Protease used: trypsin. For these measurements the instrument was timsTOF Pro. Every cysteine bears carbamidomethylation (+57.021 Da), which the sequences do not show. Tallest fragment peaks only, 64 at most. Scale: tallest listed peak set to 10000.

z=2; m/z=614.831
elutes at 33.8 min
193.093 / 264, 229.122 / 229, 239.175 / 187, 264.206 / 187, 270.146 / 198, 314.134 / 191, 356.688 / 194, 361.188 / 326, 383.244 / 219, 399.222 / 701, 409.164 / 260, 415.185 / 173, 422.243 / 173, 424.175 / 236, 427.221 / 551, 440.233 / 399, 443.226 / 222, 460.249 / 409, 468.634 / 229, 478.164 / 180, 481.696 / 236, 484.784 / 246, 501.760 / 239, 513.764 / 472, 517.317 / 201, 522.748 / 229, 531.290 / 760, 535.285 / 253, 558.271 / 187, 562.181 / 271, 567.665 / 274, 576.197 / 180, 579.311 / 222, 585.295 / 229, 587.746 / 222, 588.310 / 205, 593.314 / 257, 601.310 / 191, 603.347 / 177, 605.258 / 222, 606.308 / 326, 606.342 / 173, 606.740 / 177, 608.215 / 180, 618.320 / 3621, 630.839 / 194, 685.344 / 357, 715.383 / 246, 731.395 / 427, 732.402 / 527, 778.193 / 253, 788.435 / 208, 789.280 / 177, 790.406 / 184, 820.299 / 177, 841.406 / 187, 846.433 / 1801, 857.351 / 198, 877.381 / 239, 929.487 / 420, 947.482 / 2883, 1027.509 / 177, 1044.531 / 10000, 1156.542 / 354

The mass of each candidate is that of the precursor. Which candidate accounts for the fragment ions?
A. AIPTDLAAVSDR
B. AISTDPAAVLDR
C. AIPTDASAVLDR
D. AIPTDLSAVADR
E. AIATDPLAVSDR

D - AIPTDLSAVADR. Looking at matched b and y ions, we get 6 for A, 3 for B, 5 for C, 9 for D and 2 for E.

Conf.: 99%
Ion assignments: 361.188 = y3, 460.249 = y4, 531.290 = y5, 618.320 = y6, 731.395 = y7, 846.433 = y8, 947.482 = y9, 1044.531 = y10, 579.311 = y11^2, 443.226 = y4-NH3, 1027.509 = y10-NH3, 513.764 = y10-H2O^2, 606.308 = precursor-NH3^2, 314.134 = int(PTD), 427.221 = int(IPTD)